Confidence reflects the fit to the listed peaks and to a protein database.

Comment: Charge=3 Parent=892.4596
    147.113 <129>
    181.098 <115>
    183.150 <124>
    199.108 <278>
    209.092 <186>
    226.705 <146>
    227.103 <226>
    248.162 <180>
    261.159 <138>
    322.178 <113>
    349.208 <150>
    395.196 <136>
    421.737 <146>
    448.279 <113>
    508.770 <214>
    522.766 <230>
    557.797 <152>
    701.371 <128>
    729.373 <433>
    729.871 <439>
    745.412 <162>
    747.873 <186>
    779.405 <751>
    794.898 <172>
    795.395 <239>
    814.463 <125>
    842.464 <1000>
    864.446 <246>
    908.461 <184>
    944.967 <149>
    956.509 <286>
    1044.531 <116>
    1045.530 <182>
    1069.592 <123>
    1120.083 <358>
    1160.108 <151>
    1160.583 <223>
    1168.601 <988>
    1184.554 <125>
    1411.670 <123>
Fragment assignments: no assignments
Peptide call: no peptide assigned
Neutral mass: 2674.357 Da

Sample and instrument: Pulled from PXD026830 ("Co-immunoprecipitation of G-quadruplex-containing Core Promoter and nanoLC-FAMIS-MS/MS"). Sampled organism(s): Homo sapiens. The study asks how G-quadruplex structures in core promoter DNA influence transcription by identifying nuclear proteins that bind a biotin-labeled G4-forming core promoter DNA. Pull-downs with HEK293T nuclear extract were done with or without the G4-stabilizing ligand TMPyP4 (20 µM). Sample conditions: strain: HEK293T; material: nuclear extract; extract: pull-down with biotinylated G4-containing core promoter DNA; treatment: vehicle (DMSO). The protein sample was treated with trypsin for digestion. Setup: Orbitrap Exploris 480, HCD.